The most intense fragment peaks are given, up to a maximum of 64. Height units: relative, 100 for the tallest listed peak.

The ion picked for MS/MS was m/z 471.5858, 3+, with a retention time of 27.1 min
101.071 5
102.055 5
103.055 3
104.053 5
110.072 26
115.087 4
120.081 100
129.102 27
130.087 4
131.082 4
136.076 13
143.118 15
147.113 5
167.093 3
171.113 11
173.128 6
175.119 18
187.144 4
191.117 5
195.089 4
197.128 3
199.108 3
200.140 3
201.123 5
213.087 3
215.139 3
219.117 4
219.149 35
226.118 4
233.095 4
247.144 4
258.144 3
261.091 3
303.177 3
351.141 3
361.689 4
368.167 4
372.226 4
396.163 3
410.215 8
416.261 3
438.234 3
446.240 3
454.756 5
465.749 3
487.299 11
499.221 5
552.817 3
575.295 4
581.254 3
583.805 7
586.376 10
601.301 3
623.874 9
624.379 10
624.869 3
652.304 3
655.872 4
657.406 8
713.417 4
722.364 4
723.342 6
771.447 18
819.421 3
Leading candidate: FVSNGHNAVALQR - confident, 99%
Formula: C61H97N21O18 | Precursor error: +2.5 ppm | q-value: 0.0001 | Species: Phaeocystis antarctica | Neutral mass: 1411.736 Da | Residues the ladder does not order: F1-V2, S3-G5, A8-V9
Annotation:
101.071 5 Q immonium
102.055 5 ?
103.055 3 ?
104.053 5 ?
110.072 26 H immonium
115.087 4 ?
120.081 100 F immonium
129.102 27 ?
130.087 4 ?
131.082 4 ?
136.076 13 ?
143.118 15 int AV-CO
147.113 5 ?
167.093 3 int GH-CO
171.113 11 int AV
173.128 6 ?
175.119 18 y1
187.144 4 ?
191.117 5 ?
195.089 4 int GH
197.128 3 ?
199.108 3 ?
200.140 3 ?
201.123 5 ?
213.087 3 ?
215.139 3 ?
219.117 4 ?
219.149 35 a2
226.118 4 ?
233.095 4 ?
247.144 4 b2
258.144 3 ?
261.091 3 ?
303.177 3 y2
351.141 3 ?
361.689 4 ?
368.167 4 ?
372.226 4 ?
396.163 3 int SNGH
410.215 8 ?
416.261 3 y3
438.234 3 ?
446.240 3 y8-NH3^2+
454.756 5 y8^2+
465.749 3 ?
487.299 11 y4
499.221 5 ?
552.817 3 ?
575.295 4 y11-NH3^2+
581.254 3 ?
583.805 7 y11^2+
586.376 10 ?
601.301 3 ?
623.874 9 ?
624.379 10 ?
624.869 3 ?
652.304 3 ?
655.872 4 ?
657.406 8 y6
713.417 4 ?
722.364 4 ?
723.342 6 ?
771.447 18 y7
819.421 3 ?

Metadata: In terms of species, the sample is from Phaeocystis antarctica. Enzyme: trypsin. Analysis was carried out on Q Exactive.